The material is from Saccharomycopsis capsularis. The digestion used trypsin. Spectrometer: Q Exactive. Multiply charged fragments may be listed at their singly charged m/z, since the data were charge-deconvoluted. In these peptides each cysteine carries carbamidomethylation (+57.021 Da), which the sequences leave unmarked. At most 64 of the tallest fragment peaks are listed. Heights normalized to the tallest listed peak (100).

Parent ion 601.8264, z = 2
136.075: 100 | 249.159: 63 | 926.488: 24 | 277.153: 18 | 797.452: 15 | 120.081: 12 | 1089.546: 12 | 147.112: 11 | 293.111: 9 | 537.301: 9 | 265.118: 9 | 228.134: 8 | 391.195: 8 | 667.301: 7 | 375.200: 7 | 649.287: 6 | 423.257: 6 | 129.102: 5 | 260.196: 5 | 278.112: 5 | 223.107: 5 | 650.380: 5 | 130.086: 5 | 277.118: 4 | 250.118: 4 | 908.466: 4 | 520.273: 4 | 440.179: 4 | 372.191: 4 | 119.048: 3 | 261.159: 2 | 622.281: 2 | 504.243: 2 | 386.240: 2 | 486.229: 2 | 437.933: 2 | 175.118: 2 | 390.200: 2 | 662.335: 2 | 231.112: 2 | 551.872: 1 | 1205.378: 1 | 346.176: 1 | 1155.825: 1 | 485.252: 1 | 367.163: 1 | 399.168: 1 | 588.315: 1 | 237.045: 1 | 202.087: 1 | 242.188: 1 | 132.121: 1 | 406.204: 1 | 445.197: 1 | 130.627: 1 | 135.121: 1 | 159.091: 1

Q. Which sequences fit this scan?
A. {"IYEFLNYLK": "very high"}

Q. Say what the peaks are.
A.
147.11,y1
260.20,y2
423.26,y3
537.30,y4
650.38,y5
797.45,y6
926.49,y7
1089.55,y8
277.15,b2
129.10,y1-H2O
130.09,y1-NH3
520.27,y4-NH3
249.16,a2
228.13,int LN
250.12,int NY-CO
261.16,int FL
265.12,int YE-CO
277.12,int EF
278.11,int NY
293.11,int YE
372.19,int EFL-H2O
375.20,int FLN
390.20,int EFL
391.20,int LNY
440.18,int YEF
504.24,int EFLN
120.08,F immonium
136.08,Y immonium

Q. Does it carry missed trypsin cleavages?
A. Missed sites: 0.

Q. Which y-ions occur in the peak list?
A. y1, y2, y3, y4, y5, y6, y7 and y8.

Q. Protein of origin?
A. Nab6 protein (DASC09_025910, A0AAV5QL22, Saccharomycopsis crataegensis), residues 336 to 344.